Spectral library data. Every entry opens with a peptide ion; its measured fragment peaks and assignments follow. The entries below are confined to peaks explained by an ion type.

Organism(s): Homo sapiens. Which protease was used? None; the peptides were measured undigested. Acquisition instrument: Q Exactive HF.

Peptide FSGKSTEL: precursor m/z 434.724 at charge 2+
120.08   100% (imm F)
132.10   15% (y1)
186.12   7% (int(GK))
207.11   26% (a2)
235.11   9% (b2)
243.13   7% (y2-H2O)
273.16   7% (int(SGK))
360.19   7% (int(SGKS))
374.20   2% (int(GKST))
507.26   2% (b5)
577.32   4% (y5)
608.31   3% (b6)
616.33   4% (y6-H2O)
634.34   34% (y6)
703.36   10% (y7-H2O)
719.34   5% (b7-H2O)
721.38   62% (y7)
737.35   11% (b7)
Est. probability: 99%